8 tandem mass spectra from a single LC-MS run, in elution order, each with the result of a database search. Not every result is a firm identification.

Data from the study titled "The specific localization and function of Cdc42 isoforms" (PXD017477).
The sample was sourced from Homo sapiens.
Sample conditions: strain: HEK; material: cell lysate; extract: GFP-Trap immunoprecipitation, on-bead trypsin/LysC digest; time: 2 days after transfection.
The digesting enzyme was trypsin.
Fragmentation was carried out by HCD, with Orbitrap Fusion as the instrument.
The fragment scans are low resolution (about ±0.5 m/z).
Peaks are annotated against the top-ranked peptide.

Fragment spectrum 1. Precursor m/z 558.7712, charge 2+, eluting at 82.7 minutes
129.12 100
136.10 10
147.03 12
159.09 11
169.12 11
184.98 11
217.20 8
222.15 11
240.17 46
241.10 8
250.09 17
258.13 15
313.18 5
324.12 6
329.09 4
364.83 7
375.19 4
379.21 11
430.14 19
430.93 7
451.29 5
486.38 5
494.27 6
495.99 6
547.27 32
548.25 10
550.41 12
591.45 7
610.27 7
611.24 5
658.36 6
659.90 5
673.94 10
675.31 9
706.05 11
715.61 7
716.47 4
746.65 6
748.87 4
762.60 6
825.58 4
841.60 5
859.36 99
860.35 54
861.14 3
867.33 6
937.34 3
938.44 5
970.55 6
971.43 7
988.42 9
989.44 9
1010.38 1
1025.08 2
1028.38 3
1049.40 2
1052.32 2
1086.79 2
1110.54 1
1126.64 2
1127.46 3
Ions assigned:
| m/z | ion |
|---|---|
| 129.12 | y1-H2O |
| 147.03 | y1 |
| 240.17 | b2-H2O |
| 250.09 | y2 |
| 258.13 | b2 |
| 379.21 | y3 |
| 430.14 | y8 2+ |
| 547.27 | y5 |
| 548.25 | y5 13C |
| 658.36 | y6-NH3 |
| 675.31 | y6 |
| 859.36 | y8 |
| 860.35 | y8 13C |
| 867.33 | b8 |
| 971.43 | y9-NH3 |
| 988.42 | y9 |
Candidates:
* KEPSQPAECK, fairly high, 90%

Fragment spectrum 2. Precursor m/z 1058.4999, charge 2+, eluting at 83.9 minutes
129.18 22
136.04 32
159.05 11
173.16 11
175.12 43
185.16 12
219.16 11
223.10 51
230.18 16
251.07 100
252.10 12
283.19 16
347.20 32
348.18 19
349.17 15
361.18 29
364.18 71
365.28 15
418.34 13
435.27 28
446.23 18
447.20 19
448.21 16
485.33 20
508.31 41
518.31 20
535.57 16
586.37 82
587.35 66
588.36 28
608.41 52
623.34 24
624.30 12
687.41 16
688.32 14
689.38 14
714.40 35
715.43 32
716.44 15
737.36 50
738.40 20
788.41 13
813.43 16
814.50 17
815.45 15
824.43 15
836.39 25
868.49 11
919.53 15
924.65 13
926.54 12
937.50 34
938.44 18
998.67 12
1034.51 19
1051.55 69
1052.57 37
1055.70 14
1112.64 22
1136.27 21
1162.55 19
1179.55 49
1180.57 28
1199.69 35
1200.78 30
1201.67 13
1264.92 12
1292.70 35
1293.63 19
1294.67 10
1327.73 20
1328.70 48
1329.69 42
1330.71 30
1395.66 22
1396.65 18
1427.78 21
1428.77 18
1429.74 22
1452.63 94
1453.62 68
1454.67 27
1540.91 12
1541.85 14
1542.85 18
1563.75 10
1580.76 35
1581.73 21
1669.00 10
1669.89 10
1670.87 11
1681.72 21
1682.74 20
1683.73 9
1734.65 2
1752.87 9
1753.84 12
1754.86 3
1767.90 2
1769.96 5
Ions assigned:
| m/z | ion |
|---|---|
| 136.04 | imm. Y |
| 159.05 | imm. W |
| 175.12 | y1 |
| 223.10 | a2 |
| 251.07 | b2 |
| 361.18 | y2 |
| 364.18 | b3 |
| 365.28 | b3 13C |
| 435.27 | b4 |
| 508.31 | y3 |
| 518.31 | b5-H2O |
| 623.34 | y4 |
| 624.30 | y4 13C |
| 737.36 | y5 |
| 738.40 | y5 13C |
| 824.43 | b8 |
| 836.39 | y6 |
| 919.53 | b9-H2O or y7-H2O |
| 937.50 | y7 or b9 |
| 1034.51 | y8-NH3 |
| 1051.55 | y8 |
| 1052.57 | y8 13C |
| 1162.55 | b11-NH3 or y9-NH3 |
| 1179.55 | y9 |
| 1180.57 | y9 13C |
| 1292.70 | y10 |
| 1293.63 | y10 13C |
| 1395.66 | y11 |
| 1396.65 | y11 13C |
| 1452.63 | y12 |
| 1453.62 | y12 13C |
| 1563.75 | y13-NH3 |
| 1580.76 | y13 |
| 1581.73 | y13 13C |
| 1681.72 | y14 |
| 1682.74 | y14 13C |
| 1752.87 | y15 |
| 1753.84 | y15 13C |
Candidates:
* SYIATQGCLQNTVNDFWR, fairly high, 90%

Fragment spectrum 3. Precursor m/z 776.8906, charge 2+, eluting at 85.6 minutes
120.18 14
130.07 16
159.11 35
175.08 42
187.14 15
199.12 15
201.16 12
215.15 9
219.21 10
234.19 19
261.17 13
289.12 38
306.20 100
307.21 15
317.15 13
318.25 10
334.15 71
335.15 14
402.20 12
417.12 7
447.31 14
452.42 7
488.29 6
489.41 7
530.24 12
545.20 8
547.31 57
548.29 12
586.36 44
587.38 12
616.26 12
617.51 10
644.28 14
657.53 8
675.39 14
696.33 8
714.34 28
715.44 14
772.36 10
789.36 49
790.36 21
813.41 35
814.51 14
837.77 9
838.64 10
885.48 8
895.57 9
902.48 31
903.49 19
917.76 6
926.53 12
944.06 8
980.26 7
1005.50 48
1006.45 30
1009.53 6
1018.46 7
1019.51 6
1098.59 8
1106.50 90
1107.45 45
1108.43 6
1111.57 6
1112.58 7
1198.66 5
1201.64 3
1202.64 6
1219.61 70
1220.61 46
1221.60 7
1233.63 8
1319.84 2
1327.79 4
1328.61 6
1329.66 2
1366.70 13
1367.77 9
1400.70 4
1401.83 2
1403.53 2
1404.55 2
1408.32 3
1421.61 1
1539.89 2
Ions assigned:
| m/z | ion |
|---|---|
| 120.18 | imm. F |
| 175.08 | y1 |
| 306.20 | a2 |
| 317.15 | b2-NH3 |
| 334.15 | b2 |
| 447.31 | b3 |
| 530.24 | b4-H2O or y4-NH3 |
| 547.31 | y4 |
| 548.29 | b4 |
| 675.39 | y5 |
| 772.36 | y6-NH3 |
| 789.36 | y6 |
| 790.36 | y6 13C |
| 885.48 | y7-NH3 |
| 902.48 | y7 |
| 903.49 | y7 13C |
| 1005.50 | y8 |
| 1106.50 | y9 |
| 1107.45 | y9 13C |
| 1201.64 | y10-H2O |
| 1202.64 | y10-NH3 |
| 1219.61 | y10 |
| 1220.61 | y10 13C |
| 1366.70 | y11 |
| 1367.77 | y11 13C |
Candidates:
* WFLTCINQPQFR, fairly high, 90%

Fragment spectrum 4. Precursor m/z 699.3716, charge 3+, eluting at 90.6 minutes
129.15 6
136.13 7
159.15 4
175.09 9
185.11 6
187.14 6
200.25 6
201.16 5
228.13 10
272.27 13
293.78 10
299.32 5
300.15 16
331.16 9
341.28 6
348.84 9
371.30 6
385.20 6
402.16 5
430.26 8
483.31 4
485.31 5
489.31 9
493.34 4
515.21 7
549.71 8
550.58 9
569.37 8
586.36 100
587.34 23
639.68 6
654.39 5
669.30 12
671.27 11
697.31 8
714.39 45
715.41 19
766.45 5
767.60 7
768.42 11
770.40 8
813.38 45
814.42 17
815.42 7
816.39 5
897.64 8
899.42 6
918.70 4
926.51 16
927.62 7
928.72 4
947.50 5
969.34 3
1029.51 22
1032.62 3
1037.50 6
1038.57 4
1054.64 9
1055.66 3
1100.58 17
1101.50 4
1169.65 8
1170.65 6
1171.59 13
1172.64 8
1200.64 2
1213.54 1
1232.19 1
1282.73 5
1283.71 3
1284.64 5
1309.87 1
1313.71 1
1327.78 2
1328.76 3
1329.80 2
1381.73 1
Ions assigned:
| m/z | ion |
|---|---|
| 136.13 | imm. Y |
| 159.15 | imm. W |
| 175.09 | y1 |
| 272.27 | y2 or b3 |
| 293.78 | y5 2+ |
| 489.31 | b9 2+ |
| 569.37 | y5-NH3 |
| 586.36 | y5 |
| 587.34 | y5 13C |
| 714.39 | y6 |
| 715.41 | y6 13C |
| 1171.59 | b11 |
| 1172.64 | b11 13C |
| 1282.73 | y11 |
| 1283.71 | y11 13C |
Candidates:
* SLAAGVWEYPPNPKSRAPR, fairly high, 90%

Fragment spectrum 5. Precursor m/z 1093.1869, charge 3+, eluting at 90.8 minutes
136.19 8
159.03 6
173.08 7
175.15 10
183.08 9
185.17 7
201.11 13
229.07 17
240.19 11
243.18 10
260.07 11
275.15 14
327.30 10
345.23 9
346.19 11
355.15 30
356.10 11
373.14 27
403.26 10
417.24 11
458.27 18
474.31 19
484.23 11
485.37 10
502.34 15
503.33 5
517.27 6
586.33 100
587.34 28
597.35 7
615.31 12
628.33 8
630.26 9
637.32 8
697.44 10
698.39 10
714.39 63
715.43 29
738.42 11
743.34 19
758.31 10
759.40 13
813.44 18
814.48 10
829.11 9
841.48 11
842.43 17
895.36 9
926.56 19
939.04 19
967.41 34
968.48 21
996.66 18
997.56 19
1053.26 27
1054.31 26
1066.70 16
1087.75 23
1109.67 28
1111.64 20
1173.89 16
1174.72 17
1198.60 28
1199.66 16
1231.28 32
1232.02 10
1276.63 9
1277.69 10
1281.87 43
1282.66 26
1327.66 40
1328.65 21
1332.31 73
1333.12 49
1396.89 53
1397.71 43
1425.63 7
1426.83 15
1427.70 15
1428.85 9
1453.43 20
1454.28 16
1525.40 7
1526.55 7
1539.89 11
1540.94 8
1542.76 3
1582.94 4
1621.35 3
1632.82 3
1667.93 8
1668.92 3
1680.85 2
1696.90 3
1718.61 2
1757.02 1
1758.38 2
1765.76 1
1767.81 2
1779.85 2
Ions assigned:
| m/z | ion |
|---|---|
| 136.19 | imm. Y |
| 201.11 | a2 |
| 229.07 | b2 |
| 275.15 | y3 |
| 346.19 | y4 |
| 355.15 | b4-H2O |
| 356.10 | b4-H2O 13C |
| 373.14 | b4 |
| 417.24 | y5 |
| 458.27 | a5 |
| 474.31 | y6 |
| 484.23 | y10 2+ |
| 615.31 | b6 |
| 637.32 | y7 |
| 698.39 | b7-H2O |
| 738.42 | y8 |
| 895.36 | y18 2+ |
| 939.04 | y19 2+ |
| 967.41 | y10 |
| 968.48 | y10 13C |
| 996.66 | y20 2+ |
| 1053.26 | y21 2+ |
| 1066.70 | y11 |
| 1109.67 | y22 2+ |
| 1231.28 | y24 2+ |
| 1276.63 | y13 |
| 1281.87 | y25 2+ |
| 1332.31 | y26 2+ |
| 1396.89 | y27 2+ |
| 1453.43 | y28 2+ |
| 1525.40 | y30 2+ |
| 1542.76 | b15-NH3 |
| 1582.94 | y31 2+ |
| 1765.76 | b17-H2O |
Candidates:
* LDGSLETTNEILDSASHDCPLVTQTYGAAAGK, fairly high, 90%

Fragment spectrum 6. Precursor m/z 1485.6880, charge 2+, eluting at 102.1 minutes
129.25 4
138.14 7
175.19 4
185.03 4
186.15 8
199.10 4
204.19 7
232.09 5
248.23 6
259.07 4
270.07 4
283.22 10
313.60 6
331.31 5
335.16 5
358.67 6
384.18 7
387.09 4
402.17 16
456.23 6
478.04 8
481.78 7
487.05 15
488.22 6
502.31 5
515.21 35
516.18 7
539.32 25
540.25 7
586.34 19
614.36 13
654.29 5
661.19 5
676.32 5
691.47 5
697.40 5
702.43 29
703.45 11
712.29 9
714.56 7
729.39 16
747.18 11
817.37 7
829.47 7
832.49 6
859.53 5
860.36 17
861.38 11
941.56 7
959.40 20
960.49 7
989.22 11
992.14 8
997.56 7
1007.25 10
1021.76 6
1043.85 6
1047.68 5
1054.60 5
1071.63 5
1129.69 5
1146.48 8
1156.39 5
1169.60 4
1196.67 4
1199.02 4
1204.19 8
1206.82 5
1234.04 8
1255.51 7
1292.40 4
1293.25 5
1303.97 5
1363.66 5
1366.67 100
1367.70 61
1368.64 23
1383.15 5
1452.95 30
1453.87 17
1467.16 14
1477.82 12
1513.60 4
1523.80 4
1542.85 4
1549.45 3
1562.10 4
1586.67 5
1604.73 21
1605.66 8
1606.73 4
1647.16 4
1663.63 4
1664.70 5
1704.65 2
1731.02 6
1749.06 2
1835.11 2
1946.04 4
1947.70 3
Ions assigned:
| m/z | ion |
|---|---|
| 175.19 | y1 |
| 384.18 | b5-H2O |
| 402.17 | b5 |
| 515.21 | b6 |
| 516.18 | b6 13C |
| 539.32 | y5 |
| 540.25 | y5 13C |
| 586.34 | a7 |
| 614.36 | b7 |
| 702.43 | y6 |
| 703.45 | y6 13C |
| 712.29 | b8-NH3 |
| 729.39 | b8 |
| 817.37 | y7 |
| 832.49 | a9 |
| 860.36 | b9 |
| 861.38 | b9 13C |
| 959.40 | b10 |
| 960.49 | b10 13C |
| 1054.60 | b11-H2O |
| 1366.67 | y12 |
| 1367.70 | y12 13C |
| 1586.67 | b16-H2O |
| 1604.73 | b16 |
| 1605.66 | b16 13C |
Candidates:
* SGDAAIVDMVP[+15.9949]GKPM[+15.9949]CVESFSDYPPLGR, medium, 65%
* SGDAAIVDM[+15.9949]VPGKPM[+15.9949]CVESFSDYPPLGR, very low, 20%
These differ only in where the modification sits.

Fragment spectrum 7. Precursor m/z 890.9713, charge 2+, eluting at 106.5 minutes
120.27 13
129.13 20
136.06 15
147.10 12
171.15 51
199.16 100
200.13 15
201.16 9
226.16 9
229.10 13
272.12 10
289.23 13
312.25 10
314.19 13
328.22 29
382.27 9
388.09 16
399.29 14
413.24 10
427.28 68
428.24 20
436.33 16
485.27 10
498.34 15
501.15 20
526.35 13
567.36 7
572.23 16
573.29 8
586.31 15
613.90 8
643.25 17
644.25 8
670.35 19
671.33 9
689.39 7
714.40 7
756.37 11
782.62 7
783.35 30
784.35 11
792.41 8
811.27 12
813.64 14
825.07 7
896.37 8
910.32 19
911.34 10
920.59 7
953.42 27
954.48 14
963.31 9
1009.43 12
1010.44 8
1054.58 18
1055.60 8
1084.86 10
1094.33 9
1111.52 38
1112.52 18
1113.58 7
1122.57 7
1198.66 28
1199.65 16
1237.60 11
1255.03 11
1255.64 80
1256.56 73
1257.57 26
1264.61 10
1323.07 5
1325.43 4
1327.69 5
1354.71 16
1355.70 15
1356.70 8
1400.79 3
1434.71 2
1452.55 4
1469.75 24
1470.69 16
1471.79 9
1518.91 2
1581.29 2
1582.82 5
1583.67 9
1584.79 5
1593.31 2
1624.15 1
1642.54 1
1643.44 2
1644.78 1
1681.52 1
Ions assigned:
| m/z | ion |
|---|---|
| 129.13 | y1-H2O |
| 147.10 | y1 |
| 171.15 | a2 |
| 199.16 | b2 |
| 272.12 | y3-NH3 |
| 289.23 | y3 |
| 312.25 | b3 |
| 399.29 | a4 |
| 427.28 | b4 |
| 428.24 | b4 13C |
| 436.33 | y4 |
| 498.34 | a5 |
| 526.35 | b5 |
| 567.36 | y5 |
| 670.35 | y6 or b7 |
| 783.35 | y7 |
| 784.35 | y7 13C |
| 896.37 | y8 |
| 953.42 | y9 |
| 954.48 | y9 13C |
| 1054.58 | y10 |
| 1055.60 | y10 13C |
| 1111.52 | y11 |
| 1112.52 | y11 13C |
| 1198.66 | y12 |
| 1199.65 | y12 13C |
| 1237.60 | y13-H2O |
| 1255.64 | y13 |
| 1256.56 | y13 13C |
| 1327.69 | b14-H2O |
| 1354.71 | y14 |
| 1355.70 | y14 13C |
| 1469.75 | y15 |
| 1470.69 | y15 13C |
| 1582.82 | y16 |
Candidates:
* VVLDVGSGTGILCMFAAK, fairly high, 90%

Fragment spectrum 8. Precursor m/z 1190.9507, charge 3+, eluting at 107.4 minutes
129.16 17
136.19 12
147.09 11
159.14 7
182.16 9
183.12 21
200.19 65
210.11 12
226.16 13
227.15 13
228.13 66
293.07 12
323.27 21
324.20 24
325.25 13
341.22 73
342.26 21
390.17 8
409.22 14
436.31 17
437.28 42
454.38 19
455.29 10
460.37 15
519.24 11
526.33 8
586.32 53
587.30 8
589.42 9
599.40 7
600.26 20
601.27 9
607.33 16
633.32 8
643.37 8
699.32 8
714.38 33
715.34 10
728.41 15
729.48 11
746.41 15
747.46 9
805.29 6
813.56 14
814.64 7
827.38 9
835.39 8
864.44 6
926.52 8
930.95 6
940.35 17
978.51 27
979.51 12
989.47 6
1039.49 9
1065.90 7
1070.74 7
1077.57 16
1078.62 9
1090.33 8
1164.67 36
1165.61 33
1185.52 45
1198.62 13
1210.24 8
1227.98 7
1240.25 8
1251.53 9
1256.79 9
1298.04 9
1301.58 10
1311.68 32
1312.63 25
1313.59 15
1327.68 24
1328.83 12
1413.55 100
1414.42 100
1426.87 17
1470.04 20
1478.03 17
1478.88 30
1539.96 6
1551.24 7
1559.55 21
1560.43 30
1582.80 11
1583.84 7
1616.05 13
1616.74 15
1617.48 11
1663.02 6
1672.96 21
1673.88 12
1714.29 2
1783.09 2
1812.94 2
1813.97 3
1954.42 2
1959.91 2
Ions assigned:
| m/z | ion |
|---|---|
| 129.16 | y1-H2O |
| 136.19 | imm. Y |
| 147.09 | y1 |
| 200.19 | a2 |
| 210.11 | b2-H2O |
| 228.13 | b2 |
| 323.27 | b3-H2O |
| 324.20 | b3-NH3 |
| 341.22 | b3 |
| 436.31 | b4-H2O |
| 437.28 | b4-NH3 |
| 454.38 | b4 |
| 460.37 | y4 |
| 589.42 | y5-H2O or a5 |
| 599.40 | b5-H2O |
| 600.26 | b5-NH3 |
| 601.27 | b5-NH3 13C |
| 607.33 | y5 |
| 728.41 | b6-H2O |
| 746.41 | b6 |
| 747.46 | b6 13C |
| 864.44 | y7 |
| 930.95 | b16 2+ |
| 978.51 | y8 |
| 979.51 | y8 13C |
| 1070.74 | b9 |
| 1077.57 | y9 |
| 1078.62 | y9 13C |
| 1164.67 | y10 |
| 1165.61 | y10 13C |
| 1251.53 | y22 2+ |
| 1311.68 | y11 |
| 1312.63 | y11 13C |
| 1413.55 | y25 2+ |
| 1478.03 | y26 2+ |
| 1478.88 | b13-H2O |
| 1559.55 | y27 2+ |
| 1582.80 | y14 |
| 1616.05 | y28 2+ |
| 1812.94 | y16 |
| 1959.91 | y17 |
Candidates:
* QVLLYEPQVNSPKDFTEGTLFSVNQEFSLIK, high, 99%